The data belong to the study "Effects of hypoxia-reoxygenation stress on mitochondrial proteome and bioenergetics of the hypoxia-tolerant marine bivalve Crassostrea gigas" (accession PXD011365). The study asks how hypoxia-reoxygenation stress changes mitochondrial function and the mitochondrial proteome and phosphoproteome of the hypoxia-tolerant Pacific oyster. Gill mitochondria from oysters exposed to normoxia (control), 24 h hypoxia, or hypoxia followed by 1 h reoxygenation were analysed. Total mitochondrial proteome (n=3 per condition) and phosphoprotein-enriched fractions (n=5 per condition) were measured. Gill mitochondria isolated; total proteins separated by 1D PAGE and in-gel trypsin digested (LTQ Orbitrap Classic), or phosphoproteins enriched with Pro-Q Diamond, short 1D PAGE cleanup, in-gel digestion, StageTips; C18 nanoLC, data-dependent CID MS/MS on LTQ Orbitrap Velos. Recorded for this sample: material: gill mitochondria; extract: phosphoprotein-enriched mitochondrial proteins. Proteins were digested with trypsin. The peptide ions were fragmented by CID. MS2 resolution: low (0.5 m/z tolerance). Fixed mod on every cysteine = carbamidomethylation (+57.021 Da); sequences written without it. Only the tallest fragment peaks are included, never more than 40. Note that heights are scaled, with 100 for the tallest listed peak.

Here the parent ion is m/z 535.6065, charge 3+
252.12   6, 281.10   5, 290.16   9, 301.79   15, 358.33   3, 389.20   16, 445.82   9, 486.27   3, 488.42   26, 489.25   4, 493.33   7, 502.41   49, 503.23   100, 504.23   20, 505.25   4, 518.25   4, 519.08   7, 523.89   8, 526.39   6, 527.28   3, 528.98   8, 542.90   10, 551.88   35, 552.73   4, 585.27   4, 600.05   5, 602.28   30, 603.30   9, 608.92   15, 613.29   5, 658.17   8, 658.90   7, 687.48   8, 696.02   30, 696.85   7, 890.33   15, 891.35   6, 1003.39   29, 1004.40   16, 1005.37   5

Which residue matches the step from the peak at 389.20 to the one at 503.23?
The residue matching the gap of 114.03 is asparagine (N), residue mass 114.04.

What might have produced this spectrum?
1. TLFHEFDIVNVDR: 99%

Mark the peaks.
503.23,y4
502.41,b8++
551.88,b9++
602.28,y5
696.02,y11++
1003.39,b8
504.23,y4 isotope
389.20,y3
1004.40,b8 isotope
890.33,b7
301.79,y5++
608.92,b10++
542.90,b9-H2O++
445.82,b7++
290.16,y2
603.30,y5 isotope
493.33,b8-H2O++
891.35,b7 isotope
252.12,y4++
613.29,y10-H2O++
585.27,y5-NH3
486.27,y4-NH3
358.33,y6++